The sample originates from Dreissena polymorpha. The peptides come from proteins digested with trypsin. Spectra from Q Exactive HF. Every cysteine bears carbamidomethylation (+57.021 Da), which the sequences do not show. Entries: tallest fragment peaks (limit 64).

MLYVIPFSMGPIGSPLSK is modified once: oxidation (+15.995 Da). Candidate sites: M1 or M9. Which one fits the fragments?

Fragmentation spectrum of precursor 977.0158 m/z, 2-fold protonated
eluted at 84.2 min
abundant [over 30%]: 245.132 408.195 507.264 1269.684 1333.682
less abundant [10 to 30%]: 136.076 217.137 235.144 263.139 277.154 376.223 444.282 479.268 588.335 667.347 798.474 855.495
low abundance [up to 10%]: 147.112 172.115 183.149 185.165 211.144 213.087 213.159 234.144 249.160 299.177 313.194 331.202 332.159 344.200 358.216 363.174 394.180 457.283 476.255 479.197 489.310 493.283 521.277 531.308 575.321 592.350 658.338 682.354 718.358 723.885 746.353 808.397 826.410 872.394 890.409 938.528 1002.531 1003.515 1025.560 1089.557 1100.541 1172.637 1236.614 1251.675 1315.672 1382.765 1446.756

The ion evidence from b2 at 245.132, b3 at 408.195 and y13 at 1333.682 matches a modified M9 and not a modification on M1. Site assignment: M9 (MLYVIPFSM[Oxidation]GPIGSPLSK).

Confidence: 99%
Labelled peaks:
imm(Y) 136.08
y1 147.11
int(IP-CO) 183.15
int(VI-CO) 185.17
int(IP) 211.14
int(VI) 213.16
a2 217.14
y2 234.14
int(YV-CO) 235.14
b2 245.13
int(LY-CO) 249.16
int(YV) 263.14
int(LY) 277.15
int(PFS) 332.16
int(LYV) 376.22
b3 408.20
y4 444.28
int(VIPF) 457.28
int(PFSM[Oxidation]) 479.20
a4 479.27
int(LYVI) 489.31
b4 507.26
y5 531.31
y6 588.34
y13-H2O(2+) 658.34
y13(2+) 667.35
y14(2+) 723.89
y8 798.47
y9 855.50
y10-CH4SO 938.53
y10 1002.53
y11-CH4SO 1025.56
y11 1089.56
y12-CH4SO 1172.64
y12 1236.61
y13-CH4SO 1269.68
y13-H2O 1315.67
y13 1333.68
y14-CH4SO 1382.77
y14 1446.76